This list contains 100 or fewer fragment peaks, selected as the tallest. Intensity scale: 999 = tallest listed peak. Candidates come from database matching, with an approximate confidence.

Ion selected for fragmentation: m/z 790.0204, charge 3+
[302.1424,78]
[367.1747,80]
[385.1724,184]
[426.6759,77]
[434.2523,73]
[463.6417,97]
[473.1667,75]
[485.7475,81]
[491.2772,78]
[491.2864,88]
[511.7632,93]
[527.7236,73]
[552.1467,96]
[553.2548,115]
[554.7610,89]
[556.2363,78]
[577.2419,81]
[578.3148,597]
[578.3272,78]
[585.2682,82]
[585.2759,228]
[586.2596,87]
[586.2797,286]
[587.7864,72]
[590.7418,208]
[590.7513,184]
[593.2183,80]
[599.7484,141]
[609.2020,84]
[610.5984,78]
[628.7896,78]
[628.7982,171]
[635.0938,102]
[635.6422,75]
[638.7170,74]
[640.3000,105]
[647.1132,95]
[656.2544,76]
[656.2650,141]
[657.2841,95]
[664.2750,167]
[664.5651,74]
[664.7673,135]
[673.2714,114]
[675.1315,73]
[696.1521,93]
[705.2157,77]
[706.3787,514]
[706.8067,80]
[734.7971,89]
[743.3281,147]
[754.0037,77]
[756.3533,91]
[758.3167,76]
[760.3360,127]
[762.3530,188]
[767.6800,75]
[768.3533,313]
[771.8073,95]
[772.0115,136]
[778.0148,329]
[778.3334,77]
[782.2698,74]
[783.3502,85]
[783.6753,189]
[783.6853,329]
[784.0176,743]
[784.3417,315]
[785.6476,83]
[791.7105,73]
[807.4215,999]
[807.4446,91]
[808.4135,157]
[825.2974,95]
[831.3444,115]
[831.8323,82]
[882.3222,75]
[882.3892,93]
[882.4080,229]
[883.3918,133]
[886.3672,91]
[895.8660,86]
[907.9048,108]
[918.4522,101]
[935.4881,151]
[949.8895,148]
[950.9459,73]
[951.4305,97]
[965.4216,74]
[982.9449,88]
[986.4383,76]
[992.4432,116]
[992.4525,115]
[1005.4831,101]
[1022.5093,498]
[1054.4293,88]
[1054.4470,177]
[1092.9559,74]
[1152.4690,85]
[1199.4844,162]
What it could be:
1. APN[Deamidated]TPASGANGDGSM[Oxidation]SQTQSGSTVK via the M+1 peak	high, 90%
Modified residues: deamidation on N3 and oxidation on M15 | Chemical formula: C92H151N29O42S | Theoretical neutral mass: 2366.0292 Da | Protein: Protease 1 (P15636) | Residues: 287-311 | Organism: Achromobacter lyticus | Observed mass: 2367.039 Da (M+1 peak) | Order not shown by the fragments: A1-T4, P5-A6, G8-A9, G11-D12, S22-K25
Fragment assignments:
434.25,y4
491.29,y5
578.31,y6
706.38,y7
807.42,y8
935.49,y9
1022.51,y10
511.76,y10^2+
585.28,y11^2+
628.79,y12^2+
743.33,y15^2+
907.90,y19^2+
385.17,b4
553.25,b6
640.30,b7
768.35,b9
882.39,b10
1054.45,b12
918.45,y9-17
1005.48,y10-17
982.94,y21-18^2+
783.68,prec-18^3+
784.02,prec-17^3+
883.39,b10 13C

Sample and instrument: The sample was prepared from Candidatus Lokiarchaeum ossiferum. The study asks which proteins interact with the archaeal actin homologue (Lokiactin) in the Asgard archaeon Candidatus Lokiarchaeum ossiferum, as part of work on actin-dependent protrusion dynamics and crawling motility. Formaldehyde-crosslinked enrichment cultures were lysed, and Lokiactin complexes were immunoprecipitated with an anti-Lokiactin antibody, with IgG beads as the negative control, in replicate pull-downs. Sample details: material: formaldehyde-crosslinked cell lysate; treatment: anti-Lokiactin antibody pull-down; extract: immunoprecipitation, on-bead digest. Protein digestion was performed with trypsin. Tandem mass spectra were obtained on timsTOF HT.